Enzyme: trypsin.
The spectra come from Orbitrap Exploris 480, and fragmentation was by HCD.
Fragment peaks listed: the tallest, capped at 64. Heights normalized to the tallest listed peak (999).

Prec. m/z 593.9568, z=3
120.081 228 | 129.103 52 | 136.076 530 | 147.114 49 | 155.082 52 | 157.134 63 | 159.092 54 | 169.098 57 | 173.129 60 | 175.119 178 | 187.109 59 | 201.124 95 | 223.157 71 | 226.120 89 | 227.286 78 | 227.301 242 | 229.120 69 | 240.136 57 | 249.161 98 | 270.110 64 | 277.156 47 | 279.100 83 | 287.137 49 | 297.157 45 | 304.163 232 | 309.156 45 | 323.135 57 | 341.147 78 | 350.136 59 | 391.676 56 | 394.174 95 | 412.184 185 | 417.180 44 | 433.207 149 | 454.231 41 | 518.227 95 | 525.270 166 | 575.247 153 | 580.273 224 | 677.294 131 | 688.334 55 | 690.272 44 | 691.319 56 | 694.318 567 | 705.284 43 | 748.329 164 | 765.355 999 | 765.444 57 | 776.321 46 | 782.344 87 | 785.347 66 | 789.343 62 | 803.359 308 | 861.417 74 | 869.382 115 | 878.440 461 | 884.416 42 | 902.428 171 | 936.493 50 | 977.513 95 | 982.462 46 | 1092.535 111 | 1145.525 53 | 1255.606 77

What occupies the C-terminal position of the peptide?
Arginine, symbol R.

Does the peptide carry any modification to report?
Negative.

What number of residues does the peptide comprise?
Number of residues: 16.

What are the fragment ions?
m/z 175.119: y1+ +R
m/z 304.163: y2+ +E
m/z 433.207: y3+ +E
m/z 580.273: y4+ +F
m/z 694.318: y5+ +N
m/z 765.355: y6+ +A
m/z 878.440: y7+ +L
m/z 977.513: y8+ +V
m/z 1092.535: y9+ +D
m/z 1255.606: y10+ +Y
m/z 229.120: b2+ +ID
m/z 454.231: b5+ +GPA
m/z 525.270: b6+ +A
m/z 688.334: b7+ +Y
m/z 803.359: b8+ +D
m/z 902.428: b9+ +V
m/z 287.137: y2-NH3+
m/z 677.294: y5-NH3+
m/z 748.329: y6-NH3+
m/z 861.417: y7-NH3+
m/z 785.347: b8-H2O+
m/z 884.416: b9-H2O+
m/z 201.124: a2+
m/z 155.082: internal GP
m/z 169.098: internal PA
m/z 226.120: internal GPA
m/z 240.136: internal PAA
m/z 270.110: internal DGP
m/z 279.100: internal YD
m/z 297.157: internal GPAA
m/z 341.147: internal DGPA
m/z 350.136: internal AYD
m/z 518.227: internal PAAYD
m/z 120.081: F immonium
m/z 136.076: Y immonium

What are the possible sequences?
{"IDGPAAYDVLANFEER": "high"}

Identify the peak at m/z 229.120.
m/z 229.120 is b2+: the first 2 residues (ID), charge 1+.

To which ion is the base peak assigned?
Peak at m/z 765.355, assigned y6+: the last 6 residues (ANFEER), charge 1+.

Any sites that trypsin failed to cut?
No missed cleavages.

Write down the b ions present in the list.
b2, b5, b6, b7, b8 and b9.